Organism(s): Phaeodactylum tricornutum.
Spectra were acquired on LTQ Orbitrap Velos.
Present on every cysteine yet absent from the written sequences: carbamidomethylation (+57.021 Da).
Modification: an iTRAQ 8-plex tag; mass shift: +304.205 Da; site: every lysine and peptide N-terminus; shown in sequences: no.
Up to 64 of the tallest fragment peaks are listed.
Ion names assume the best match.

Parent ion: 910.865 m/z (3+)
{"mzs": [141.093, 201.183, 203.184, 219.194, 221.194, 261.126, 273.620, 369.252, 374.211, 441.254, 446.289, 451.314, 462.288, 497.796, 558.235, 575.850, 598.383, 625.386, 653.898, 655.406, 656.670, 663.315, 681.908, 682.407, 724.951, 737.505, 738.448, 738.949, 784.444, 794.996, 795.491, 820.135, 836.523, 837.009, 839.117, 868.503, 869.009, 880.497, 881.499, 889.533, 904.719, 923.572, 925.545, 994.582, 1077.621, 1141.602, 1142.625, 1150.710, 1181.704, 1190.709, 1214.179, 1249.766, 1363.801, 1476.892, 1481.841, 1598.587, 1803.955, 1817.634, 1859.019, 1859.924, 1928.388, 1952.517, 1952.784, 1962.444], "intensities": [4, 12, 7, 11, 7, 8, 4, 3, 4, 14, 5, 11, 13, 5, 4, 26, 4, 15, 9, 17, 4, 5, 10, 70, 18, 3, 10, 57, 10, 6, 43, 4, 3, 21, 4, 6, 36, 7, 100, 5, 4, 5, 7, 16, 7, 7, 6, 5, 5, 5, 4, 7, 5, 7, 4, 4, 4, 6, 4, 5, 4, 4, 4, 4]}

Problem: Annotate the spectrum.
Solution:
451.314 → y1 +K
598.383 → y2 +F
655.406 → y3 +G
784.444 → y4 +E
881.499 → y5 +P
441.254 → y5++
994.582 → y6 +L
497.796 → y6++
1141.602 → y7 +M(ox)
1481.841 → y11
737.505 → b1 +K
369.252 → b1++
923.572 → b3 +AD
462.288 → b3++
1150.710 → b5 +LN
575.850 → b5++
1249.766 → b6 +V
625.386 → b6++
653.898 → b7++ +G
1363.801 → b8 +G
682.407 → b8++
1476.892 → b9 +I
738.949 → b9++
795.491 → b10++ +L
869.009 → b11++ +M(ox)
925.545 → b12++ +L
1077.621 → y7-CH4SO
1190.709 → y8-CH4SO
889.533 → precursor-CH4SO+++
261.126 → int LM(ox)
374.211 → int ILM(ox)

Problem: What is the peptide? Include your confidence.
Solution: KADLNVGGILM(ox)LPEGFK
Confidence: confident

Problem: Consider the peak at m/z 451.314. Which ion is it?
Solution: m/z 451.314: y1, the last residue (K), charge 1+.